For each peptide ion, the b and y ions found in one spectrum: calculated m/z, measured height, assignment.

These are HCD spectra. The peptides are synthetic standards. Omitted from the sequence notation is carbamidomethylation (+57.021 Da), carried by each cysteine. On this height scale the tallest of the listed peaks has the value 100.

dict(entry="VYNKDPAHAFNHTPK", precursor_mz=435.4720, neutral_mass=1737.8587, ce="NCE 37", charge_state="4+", data=[(147.113, 36, "y1"), (241.640, 2, "y4^2"), (244.166, 100, "y2"), (263.139, 9, "b2"), (345.213, 13, "y3"), (359.182, 5, "b6^2"), (372.195, 2, "y6^2"), (407.714, 1, "y7^2"), (463.230, 2, "b8^2"), (476.243, 11, "y8^2"), (511.762, 7, "y9^2"), (560.288, 12, "y10^2"), (596.315, 7, "y5"), (620.304, 20, "b5"), (743.383, 7, "y6"), (788.394, 2, "b7"), (814.421, 13, "y7"), (951.480, 2, "y8"), (1119.569, 3, "y10")])

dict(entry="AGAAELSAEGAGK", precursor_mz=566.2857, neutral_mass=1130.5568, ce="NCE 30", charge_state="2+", data=[(129.066, 22, "b2"), (147.113, 54, "y1"), (200.103, 74, "b3"), (204.134, 19, "y2"), (271.140, 24, "b4"), (275.171, 12, "y3"), (332.193, 27, "y4"), (400.183, 21, "b5"), (461.235, 19, "y5"), (466.738, 6, "y10^2"), (532.273, 34, "y6"), (619.305, 100, "y7"), (732.389, 88, "y8"), (861.431, 78, "y9"), (932.468, 27, "y10")])

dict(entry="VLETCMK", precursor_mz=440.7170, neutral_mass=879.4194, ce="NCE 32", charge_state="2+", data=[(147.113, 12, "y1"), (213.160, 25, "b2"), (278.153, 21, "y2"), (391.183, 1, "y6^2"), (438.184, 27, "y3"), (539.232, 51, "y4"), (668.274, 100, "y5"), (781.358, 59, "y6")])

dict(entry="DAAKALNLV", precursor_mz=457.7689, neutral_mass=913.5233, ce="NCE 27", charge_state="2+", data=[(118.086, 57, "y1"), (187.071, 36, "b2"), (231.170, 24, "y2"), (258.108, 5, "b3"), (342.687, 11, "b7^2"), (345.213, 2, "y3"), (386.203, 5, "b4"), (399.229, 3, "b8^2"), (457.241, 10, "b5"), (570.325, 23, "b6"), (657.429, 8, "y6"), (684.367, 100, "b7"), (728.466, 22, "y7"), (797.452, 28, "b8")])

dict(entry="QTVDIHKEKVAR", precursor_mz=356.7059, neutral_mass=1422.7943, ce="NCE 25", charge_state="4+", data=[(175.119, 13, "y1"), (246.156, 23, "y2"), (289.843, 31, "y7^3"), (327.538, 100, "y8^3"), (345.224, 22, "y3"), (365.732, 28, "y6^2"), (365.880, 80, "y9^3"), (398.903, 53, "y10^3"), (432.586, 12, "y11^3"), (434.262, 90, "y7^2"), (473.319, 11, "y4"), (490.804, 26, "y8^2"), (540.296, 6, "b9^2"), (548.317, 88, "y9^2"), (597.851, 9, "y10^2"), (602.362, 15, "y5"), (730.457, 11, "y6")])

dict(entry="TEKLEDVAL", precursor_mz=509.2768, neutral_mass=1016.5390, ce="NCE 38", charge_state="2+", data=[(132.102, 100, "y1"), (203.139, 48, "y2"), (231.098, 13, "b2"), (301.163, 1, "b5^2"), (358.677, 8, "b6^2"), (359.193, 10, "b3"), (472.277, 20, "b4"), (601.319, 20, "b5"), (716.346, 50, "b6"), (815.415, 11, "b7"), (886.452, 2, "b8")])

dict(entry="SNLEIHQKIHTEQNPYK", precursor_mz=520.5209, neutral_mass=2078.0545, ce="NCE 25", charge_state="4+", data=[(147.113, 2, "y1"), (202.082, 18, "b2"), (315.166, 1, "b3"), (407.229, 2, "y3"), (440.214, 1, "y7^2"), (508.264, 9, "y12^3"), (508.743, 1, "y8^2"), (545.958, 27, "y13^3"), (558.285, 1, "b14^3"), (588.972, 27, "y14^3"), (626.667, 100, "y15^3"), (649.330, 2, "y5"), (664.681, 27, "y16^3"), (693.362, 5, "y11^2"), (694.352, 1, "b6"), (761.892, 5, "y12^2"), (818.434, 3, "y13^2"), (836.924, 1, "b14^2"), (879.421, 1, "y7")])

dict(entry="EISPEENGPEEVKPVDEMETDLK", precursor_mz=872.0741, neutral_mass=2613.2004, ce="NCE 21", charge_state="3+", data=[(147.113, 7, "y1"), (243.134, 35, "b2"), (260.197, 5, "y2"), (330.166, 26, "b3"), (588.776, 12, "y10^2"), (652.824, 21, "y11^2"), (702.358, 13, "y12^2"), (879.927, 11, "y15^2"), (908.438, 33, "y16^2"), (965.459, 39, "y17^2"), (1029.980, 19, "y18^2"), (1094.502, 9, "y19^2"), (1143.028, 100, "y20^2"), (1176.545, 19, "y10"), (1186.544, 92, "y21^2")])

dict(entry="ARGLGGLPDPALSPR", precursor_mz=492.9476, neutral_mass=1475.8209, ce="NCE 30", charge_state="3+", data=[(175.119, 4, "y1"), (228.140, 1, "b5^2"), (228.146, 1, "b2"), (272.166, 5, "y5^2"), (272.172, 5, "y2"), (313.193, 1, "b7^2"), (320.692, 77, "y6^2"), (359.204, 16, "y3"), (378.206, 2, "y7^2"), (398.251, 1, "b4"), (419.233, 2, "b9^2"), (426.732, 11, "y8^2"), (455.272, 2, "b5"), (467.759, 2, "b10^2"), (472.288, 38, "y4"), (503.277, 1, "b11^2"), (512.294, 26, "b6"), (543.325, 27, "y5"), (625.378, 89, "b7"), (640.378, 100, "y6"), (755.405, 12, "y7"), (837.458, 45, "b9"), (852.457, 9, "y8"), (1005.548, 2, "b11")])

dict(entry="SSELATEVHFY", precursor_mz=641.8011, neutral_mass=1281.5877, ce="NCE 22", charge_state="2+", data=[(175.071, 16, "b2"), (182.081, 25, "y1"), (304.114, 49, "b3"), (329.150, 7, "y2"), (417.198, 38, "b4"), (466.208, 17, "y3"), (488.235, 24, "b5"), (554.769, 9, "y9^2"), (565.277, 16, "y4"), (589.283, 9, "b6"), (598.285, 5, "y10^2"), (694.320, 23, "y5"), (795.367, 76, "y6"), (866.404, 100, "y7"), (954.453, 7, "b9"), (979.488, 44, "y8"), (1108.531, 13, "y9")])

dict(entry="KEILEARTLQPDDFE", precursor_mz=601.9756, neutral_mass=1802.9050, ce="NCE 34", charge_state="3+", data=[(148.060, 100, "y1"), (258.145, 8, "b2"), (295.129, 24, "y2"), (371.229, 12, "b3"), (410.156, 1, "y3"), (420.751, 2, "b7^2"), (471.274, 4, "b8^2"), (484.313, 5, "b4"), (527.816, 13, "b9^2"), (591.846, 59, "b10^2"), (613.356, 4, "b5"), (622.235, 12, "y5"), (640.372, 2, "b11^2"), (684.393, 3, "b6"), (697.886, 7, "b12^2"), (755.399, 53, "b13^2"), (828.933, 5, "b14^2"), (840.494, 2, "b7"), (941.541, 2, "b8"), (1054.625, 10, "b9"), (1182.684, 10, "b10"), (1509.791, 1, "b13")])

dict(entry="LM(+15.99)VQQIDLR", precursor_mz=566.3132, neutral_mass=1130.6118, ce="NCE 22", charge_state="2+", data=[(175.119, 6, "y1"), (261.127, 51, "b2"), (288.203, 34, "y2"), (360.195, 21, "b3"), (386.719, 1, "y6^2"), (403.230, 17, "y3"), (436.253, 5, "y7^2"), (488.254, 11, "b4"), (509.771, 19, "y8^2"), (516.314, 11, "y4"), (616.312, 7, "b5"), (644.373, 23, "y5"), (729.396, 8, "b6"), (772.431, 37, "y6"), (844.423, 16, "b7"), (871.500, 100, "y7"), (957.507, 3, "b8"), (1018.535, 2, "y8")])